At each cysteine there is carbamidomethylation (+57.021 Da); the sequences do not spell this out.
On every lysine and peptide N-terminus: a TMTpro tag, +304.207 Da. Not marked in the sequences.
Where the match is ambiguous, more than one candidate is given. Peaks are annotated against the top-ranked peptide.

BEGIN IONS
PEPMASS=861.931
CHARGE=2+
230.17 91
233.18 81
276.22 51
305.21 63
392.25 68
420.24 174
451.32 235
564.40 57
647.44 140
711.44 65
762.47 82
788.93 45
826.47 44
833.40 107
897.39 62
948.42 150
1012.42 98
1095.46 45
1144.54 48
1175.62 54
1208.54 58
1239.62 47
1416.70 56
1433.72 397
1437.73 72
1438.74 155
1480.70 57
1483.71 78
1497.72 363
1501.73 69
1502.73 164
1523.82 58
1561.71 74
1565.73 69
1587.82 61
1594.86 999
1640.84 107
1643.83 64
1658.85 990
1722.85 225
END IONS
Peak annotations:
451.32: y1 +K
564.40: y2 +I
711.44: y3 +M[Oxidation]
826.47: y4 +D
420.24: b1 +D
897.39: b5
1012.42: b6 +D
647.44: y3-CH4SO
762.47: y4-CH4SO
1239.62: y8-CH4SO
833.40: b5-CH4SO
948.42: b6-CH4SO
1095.46: b7-CH4SO
1208.54: b8-CH4SO
392.25: a1
1722.85: precursor
305.21: whole tag
Top candidate: DM[Oxidation]NTDDM[Oxidation]IK (confidence 90%)
Modifications: oxidation on M2 and oxidation on M7; Formula: C58[13C]14H121N13[15N]4O26S2; Theoretical neutral mass: 1721.8461 Da; Intensity explained: 29%; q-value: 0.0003; Protein: Isoleucine--tRNA ligase, mitochondrial (IARS2, A0A9F2WAB4); Residues: 1024-1032; Protein's organism: Python bivittatus

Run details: The sample derives from Python bivittatus. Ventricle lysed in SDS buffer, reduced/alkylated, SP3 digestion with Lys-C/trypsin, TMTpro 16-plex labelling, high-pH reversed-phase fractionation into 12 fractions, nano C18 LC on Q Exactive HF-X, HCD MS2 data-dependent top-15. Conditions of this sample: material: heart ventricle tissue; mixed: pooled feeding timepoints (TMT multiplex). For digestion, trypsin was used. Instrument: Q Exactive HF-X. Charge deconvolution was applied to those fragments whose charge was readable.